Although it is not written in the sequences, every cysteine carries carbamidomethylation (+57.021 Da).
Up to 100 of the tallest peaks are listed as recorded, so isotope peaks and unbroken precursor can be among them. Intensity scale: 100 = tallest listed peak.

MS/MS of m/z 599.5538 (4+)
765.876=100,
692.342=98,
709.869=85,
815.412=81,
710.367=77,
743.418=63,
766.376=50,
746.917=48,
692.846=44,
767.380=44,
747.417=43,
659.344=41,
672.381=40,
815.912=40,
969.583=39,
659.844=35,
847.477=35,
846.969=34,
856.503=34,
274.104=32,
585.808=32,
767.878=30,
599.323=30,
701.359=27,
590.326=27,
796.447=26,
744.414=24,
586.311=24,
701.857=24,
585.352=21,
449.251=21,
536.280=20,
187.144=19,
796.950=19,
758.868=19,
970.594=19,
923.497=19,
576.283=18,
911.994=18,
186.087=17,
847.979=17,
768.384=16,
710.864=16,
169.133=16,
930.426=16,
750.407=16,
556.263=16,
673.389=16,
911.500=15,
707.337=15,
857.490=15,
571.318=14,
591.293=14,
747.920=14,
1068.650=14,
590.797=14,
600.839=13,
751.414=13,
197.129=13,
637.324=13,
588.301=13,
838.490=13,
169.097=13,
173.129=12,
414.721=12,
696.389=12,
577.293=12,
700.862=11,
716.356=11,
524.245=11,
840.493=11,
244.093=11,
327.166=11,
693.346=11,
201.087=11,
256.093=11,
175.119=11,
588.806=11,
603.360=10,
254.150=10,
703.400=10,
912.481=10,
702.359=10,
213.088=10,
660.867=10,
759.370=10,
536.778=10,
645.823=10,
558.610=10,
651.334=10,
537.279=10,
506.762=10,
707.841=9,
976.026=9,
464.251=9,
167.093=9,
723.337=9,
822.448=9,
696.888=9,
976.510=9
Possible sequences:
1. SADGNEETVTADHVLIASGGRPAK 99%
Modifications: none
Chemical formula: C99H163N31O38
Monoisotopic mass: 2394.1775 Da
Intensity explained: 28%
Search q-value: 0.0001
Protein: Glutathione reductase (TGGT1_246920, S7WH14)
Protein's organism: Toxoplasma gondii
Measured neutral mass: 2394.186 Da
Residues the ladder does not order: S1-D3, G4-N5, G19-K24
Assigned peaks: 244.093 is ADG internal; 256.093 is b_3-H2O; 274.104 is b_3; 585.352 is y_6; 603.360 is y_12^2+; 660.867 is y_13^2+; 672.381 is y_7; 673.389 is y_7 13C; 696.389 is y_14^2+; 696.888 is y_14^2+ 13C; 743.418 is y_8; 746.917 is y_15^2+; 747.417 is y_15^2+ 13C; 747.920 is y_15^2+ 13C2; 796.447 is y_16^2+; 796.950 is y_16^2+ 13C; 838.490 is y_9-H2O; 846.969 is y_17^2+; 847.477 is y_17^2+ 13C; 847.979 is y_17^2+ 13C2; 856.503 is y_9; 911.500 is y_18^2+; 911.994 is y_18^2+ 13C; 969.583 is y_10; 970.594 is y_10 13C; 976.026 is y_19^2+; 1068.650 is y_11

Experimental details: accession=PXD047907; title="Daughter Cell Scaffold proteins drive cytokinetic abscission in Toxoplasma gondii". Derived from Toxoplasma gondii GT1. Recorded for this sample: material: tachyzoites. Proteins were digested with trypsin. The data come from Q Exactive.